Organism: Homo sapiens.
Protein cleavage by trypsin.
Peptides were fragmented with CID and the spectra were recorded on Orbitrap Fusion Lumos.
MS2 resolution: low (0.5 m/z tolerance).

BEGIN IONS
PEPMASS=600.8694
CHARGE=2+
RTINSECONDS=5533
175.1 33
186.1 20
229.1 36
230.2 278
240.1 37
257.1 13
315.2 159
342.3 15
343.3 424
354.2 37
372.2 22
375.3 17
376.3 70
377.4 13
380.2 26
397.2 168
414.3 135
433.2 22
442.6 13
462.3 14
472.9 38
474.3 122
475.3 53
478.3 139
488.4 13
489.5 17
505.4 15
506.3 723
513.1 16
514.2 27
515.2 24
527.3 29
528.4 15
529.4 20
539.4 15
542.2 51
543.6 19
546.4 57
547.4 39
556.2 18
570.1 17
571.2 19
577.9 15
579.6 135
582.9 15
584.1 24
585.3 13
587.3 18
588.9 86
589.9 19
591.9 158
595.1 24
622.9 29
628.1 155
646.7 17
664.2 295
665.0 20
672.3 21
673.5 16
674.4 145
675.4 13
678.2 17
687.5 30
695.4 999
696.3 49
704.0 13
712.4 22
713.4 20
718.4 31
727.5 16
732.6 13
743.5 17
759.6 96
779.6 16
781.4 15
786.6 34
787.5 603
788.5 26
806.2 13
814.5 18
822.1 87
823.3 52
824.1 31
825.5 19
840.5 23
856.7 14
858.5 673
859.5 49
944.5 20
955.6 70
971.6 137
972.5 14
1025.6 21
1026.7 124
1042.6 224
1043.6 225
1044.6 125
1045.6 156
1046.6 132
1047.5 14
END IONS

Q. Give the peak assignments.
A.
y1 175.1
y2-NH3 229.1
a1 315.2
b1 343.3
y4-NH3 397.2
y4 414.3
a2 478.3
b2 506.3
y5 527.3
parent-H2O 2+ 591.9
b4 674.4
b4 isotope 675.4
y7 695.4
y7 isotope 696.3
a5 759.6
b5 787.5
b5 isotope 788.5
y8-H2O 840.5
y8 858.5
y8 isotope 859.5
b7 955.6
b8 1026.7

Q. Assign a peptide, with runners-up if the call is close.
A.
  [+229.1629]-LYPAIPAAR (99%)

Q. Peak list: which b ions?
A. b1, b2, b4, b5, b7 and b8.

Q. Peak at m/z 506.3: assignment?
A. At m/z 506.3 the ion is b2, which denotes the first 2 residues (LY), charge 1+.

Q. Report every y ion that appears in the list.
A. y1, y4, y5, y7 and y8.